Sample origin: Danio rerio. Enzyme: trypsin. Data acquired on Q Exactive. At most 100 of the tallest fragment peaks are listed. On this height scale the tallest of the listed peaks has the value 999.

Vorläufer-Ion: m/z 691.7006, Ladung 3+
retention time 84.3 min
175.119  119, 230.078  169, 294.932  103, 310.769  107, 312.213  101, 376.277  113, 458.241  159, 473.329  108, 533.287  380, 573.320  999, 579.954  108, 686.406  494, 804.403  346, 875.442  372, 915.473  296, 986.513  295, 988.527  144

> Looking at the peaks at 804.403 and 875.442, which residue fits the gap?
The peaks are 71.039 apart, matching alanine (A) with residue mass 71.037.

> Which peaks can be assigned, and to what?
| m/z | ion |
|---|---|
| 175.119 | y1+ +R |
| 533.287 | y4+ +MIN |
| 804.403 | y7+ +GVD |
| 875.442 | y8+ +A |
| 988.527 | y9+ +L |
| 573.320 | b4+ |
| 686.406 | b5+ +I |
| 915.473 | b7+ +ND |
| 986.513 | b8+ +A |
| 230.078 | int(ND) |

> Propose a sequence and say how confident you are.
1. [TMT6plex]-GATNINDAVLAGVDMINR (confidence 99%)

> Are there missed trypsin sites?
No missed sites.

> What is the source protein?
Uncharacterized protein isoform X1 (itih3b.2, A0A8M6Z906), residues 347 to 364.